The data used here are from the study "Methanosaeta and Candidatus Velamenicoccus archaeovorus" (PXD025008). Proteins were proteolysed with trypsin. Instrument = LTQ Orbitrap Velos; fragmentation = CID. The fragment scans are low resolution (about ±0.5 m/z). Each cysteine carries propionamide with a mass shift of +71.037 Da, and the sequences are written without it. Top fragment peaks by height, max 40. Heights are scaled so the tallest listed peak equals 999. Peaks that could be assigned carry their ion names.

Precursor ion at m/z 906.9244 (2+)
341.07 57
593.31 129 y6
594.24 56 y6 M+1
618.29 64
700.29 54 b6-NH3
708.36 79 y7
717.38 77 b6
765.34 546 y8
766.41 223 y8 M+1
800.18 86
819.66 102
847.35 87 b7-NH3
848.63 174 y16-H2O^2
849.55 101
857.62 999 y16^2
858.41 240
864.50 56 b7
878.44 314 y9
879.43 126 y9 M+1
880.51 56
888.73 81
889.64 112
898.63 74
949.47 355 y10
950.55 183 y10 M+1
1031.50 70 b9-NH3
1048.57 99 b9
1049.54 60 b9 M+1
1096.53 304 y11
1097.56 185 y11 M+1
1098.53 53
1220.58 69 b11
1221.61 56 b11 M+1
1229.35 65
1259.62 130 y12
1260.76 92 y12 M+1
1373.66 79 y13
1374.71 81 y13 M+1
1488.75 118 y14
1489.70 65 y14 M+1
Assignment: VPQDNYFALGDNSASSK
Reliability: confident
Bonds covered: 10 of 16
Residues whose order the peaks leave open: P2-Q3, N12-K17